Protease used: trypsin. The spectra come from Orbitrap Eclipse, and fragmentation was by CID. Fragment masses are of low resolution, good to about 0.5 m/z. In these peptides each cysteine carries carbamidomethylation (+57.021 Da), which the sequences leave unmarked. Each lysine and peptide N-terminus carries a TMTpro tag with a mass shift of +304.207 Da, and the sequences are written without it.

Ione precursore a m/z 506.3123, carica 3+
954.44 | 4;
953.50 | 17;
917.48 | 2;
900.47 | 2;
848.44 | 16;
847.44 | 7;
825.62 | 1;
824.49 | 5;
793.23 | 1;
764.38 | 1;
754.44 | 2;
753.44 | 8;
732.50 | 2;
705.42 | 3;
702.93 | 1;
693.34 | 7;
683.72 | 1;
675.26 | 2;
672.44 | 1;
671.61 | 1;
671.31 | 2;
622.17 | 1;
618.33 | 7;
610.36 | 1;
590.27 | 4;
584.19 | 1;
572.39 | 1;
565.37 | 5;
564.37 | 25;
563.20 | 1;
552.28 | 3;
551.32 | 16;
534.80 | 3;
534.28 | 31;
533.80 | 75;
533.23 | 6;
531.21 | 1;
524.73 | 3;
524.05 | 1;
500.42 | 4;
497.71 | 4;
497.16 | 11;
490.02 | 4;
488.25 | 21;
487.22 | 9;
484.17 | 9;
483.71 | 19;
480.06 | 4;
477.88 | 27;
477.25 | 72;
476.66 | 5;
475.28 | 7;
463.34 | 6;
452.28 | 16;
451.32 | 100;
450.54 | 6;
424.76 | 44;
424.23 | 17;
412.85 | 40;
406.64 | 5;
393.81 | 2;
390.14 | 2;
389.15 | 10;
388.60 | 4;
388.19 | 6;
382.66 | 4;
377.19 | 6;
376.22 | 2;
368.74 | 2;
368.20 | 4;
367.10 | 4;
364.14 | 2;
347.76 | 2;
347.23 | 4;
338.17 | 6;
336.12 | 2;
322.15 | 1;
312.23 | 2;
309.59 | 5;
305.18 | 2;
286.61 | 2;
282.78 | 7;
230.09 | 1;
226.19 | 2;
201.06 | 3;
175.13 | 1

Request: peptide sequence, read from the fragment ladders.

The precursor at m/z 506.3123, charge 3+, has a neutral mass of 1515.915 Da.

Series: y; read from: C-terminus; start: water plus a proton (19.018):
y1 451.32: +432.30 = K(+304.21)
y2 564.37: +113.05 = L/I
y3 693.34: +128.97 = E
Remaining mass between the last y ion and MH+: 823.58 = possibly K(+304.21) + S, after taking off the terminal +304.21

For the b series, read from the N-terminus and start from a proton (1.007):
b1 376.22: +375.21 = A with the terminal +304.21
b3 590.27: +214.05 = possibly D + V, or L/I + T
b4 753.44: +163.17 = Y
b5 824.49: +71.05 = A
b6 953.50: +129.01 = E
From the final b ion to the full peptide (MH+, water subtracted): 545.41 = possibly K(+304.21) + L/I

What the steps support is A<gap 214.05>YAELK; they leave the rest open. Mass does not tell L from I, so L stands for either.

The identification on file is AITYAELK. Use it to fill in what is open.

214.05 = IT (calculated 214.132)
Whole peptide: calculated 1515.916 Da, measured 1515.915.

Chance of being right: 99%
Fragment matches: 347.23 (y3^2) | 376.22 (b1) | 377.19 (b4^2) | 412.85 (b5^2) | 451.32 (y1) | 452.28 (y1 iso1) | 477.25 (b6^2) | 533.80 (b7^2) | 564.37 (y2) | 565.37 (y2 iso1) | 590.27 (b3) | 693.34 (y3) | 753.44 (b4) | 754.44 (b4 iso1) | 824.49 (b5) | 825.62 (b5 iso1) | 953.50 (b6) | 954.44 (b6 iso1)